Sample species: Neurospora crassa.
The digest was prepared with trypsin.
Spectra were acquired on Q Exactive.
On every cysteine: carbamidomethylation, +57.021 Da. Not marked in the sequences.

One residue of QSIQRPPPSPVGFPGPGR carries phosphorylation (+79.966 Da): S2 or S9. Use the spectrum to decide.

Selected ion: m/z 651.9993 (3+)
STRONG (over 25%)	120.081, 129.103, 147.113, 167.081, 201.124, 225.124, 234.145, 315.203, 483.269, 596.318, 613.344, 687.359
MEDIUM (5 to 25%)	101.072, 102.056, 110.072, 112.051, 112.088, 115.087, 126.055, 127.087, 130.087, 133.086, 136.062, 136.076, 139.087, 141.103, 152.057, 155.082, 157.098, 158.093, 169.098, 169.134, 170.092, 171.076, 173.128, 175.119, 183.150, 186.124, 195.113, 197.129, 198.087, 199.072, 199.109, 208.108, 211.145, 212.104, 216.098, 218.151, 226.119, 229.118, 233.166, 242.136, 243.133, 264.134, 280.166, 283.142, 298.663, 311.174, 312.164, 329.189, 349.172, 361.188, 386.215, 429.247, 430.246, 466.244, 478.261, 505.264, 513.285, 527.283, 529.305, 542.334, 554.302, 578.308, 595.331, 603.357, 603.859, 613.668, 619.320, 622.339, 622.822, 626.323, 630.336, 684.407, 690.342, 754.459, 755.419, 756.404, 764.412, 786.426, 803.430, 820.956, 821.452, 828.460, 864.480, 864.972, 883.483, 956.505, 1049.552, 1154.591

Localization to S9 is in line with b2 at 216.098 and b5 at 613.344; localization to S2 is not. Answer: S9 (QSIQRPPPS[Phospho]PVGFPGPGR).

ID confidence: highly likely
Labelled peaks: 175.119 y1, 329.189 y3, 386.215 y4, 483.269 y5, 242.136 y5(2+), 630.336 y6, 687.359 y7, 786.426 y8, 883.483 y9, 216.098 b2, 613.344 b5, 158.093 y1-NH3, 312.164 y3-NH3, 466.244 y5-NH3, 1049.552 y11-H3PO4, 622.339 y13-H3PO4(2+), 820.956 y16-H3PO4(2+), 864.480 y17-H3PO4(2+), 198.087 b2-H2O, 199.072 b2-NH3, 311.174 b3-H2O, 595.331 b5-H2O, 596.318 b5-NH3, 298.663 b5-NH3(2+), 764.412 b15-H3PO4(2+), 101.072 a1, 212.104 GPG internal, 112.088 R-NH3 immonium, 120.081 F immonium, 821.452 y16-H3PO4(2+) M+1